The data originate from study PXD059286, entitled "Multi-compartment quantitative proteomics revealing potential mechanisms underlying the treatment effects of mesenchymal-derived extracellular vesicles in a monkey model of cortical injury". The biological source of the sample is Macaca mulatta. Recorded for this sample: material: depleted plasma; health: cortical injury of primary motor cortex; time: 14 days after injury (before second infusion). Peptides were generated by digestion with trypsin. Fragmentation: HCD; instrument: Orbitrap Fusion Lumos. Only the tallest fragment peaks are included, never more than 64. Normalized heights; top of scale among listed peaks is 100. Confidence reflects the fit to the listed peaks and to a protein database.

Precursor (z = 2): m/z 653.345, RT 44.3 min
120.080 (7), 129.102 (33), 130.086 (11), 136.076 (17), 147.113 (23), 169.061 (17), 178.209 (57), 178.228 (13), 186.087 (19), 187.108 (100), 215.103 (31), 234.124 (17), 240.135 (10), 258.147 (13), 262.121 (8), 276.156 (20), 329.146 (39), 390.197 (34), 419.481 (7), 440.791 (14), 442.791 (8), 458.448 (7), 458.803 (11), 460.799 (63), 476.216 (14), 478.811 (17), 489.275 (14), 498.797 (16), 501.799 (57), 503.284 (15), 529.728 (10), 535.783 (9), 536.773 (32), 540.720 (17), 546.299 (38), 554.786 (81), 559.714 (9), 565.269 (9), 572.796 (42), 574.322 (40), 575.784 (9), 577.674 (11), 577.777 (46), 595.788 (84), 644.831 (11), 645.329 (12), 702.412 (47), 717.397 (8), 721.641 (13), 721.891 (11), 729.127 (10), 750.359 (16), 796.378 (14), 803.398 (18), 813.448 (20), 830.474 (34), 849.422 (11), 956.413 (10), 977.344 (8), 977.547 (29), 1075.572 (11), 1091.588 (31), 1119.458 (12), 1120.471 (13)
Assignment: N[+0.9840]VNFQKAINEK, 0.98
Chemical formula: C57H92N16O19
Theoretical neutral mass: 1304.6725 Da
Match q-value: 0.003
Order not shown by the fragments: N1-V2
Identified fragments:
a2: 187.108
y6: 702.412
y5: 574.322
b3: 329.146
y9++: 546.299
y3: 390.197
y7: 830.474
y1-H2O: 129.102
b2: 215.103
y9: 1091.588
y8: 977.547
y1: 147.113
y2: 276.156
y7-NH3: 813.448
b7: 803.398
y4: 503.284
y8++: 489.275
b4: 476.216
y2-H2O: 258.147
p-NH3++ iso1: 645.329
p-NH3++: 644.831
y1-NH3: 130.086
immonium F: 120.080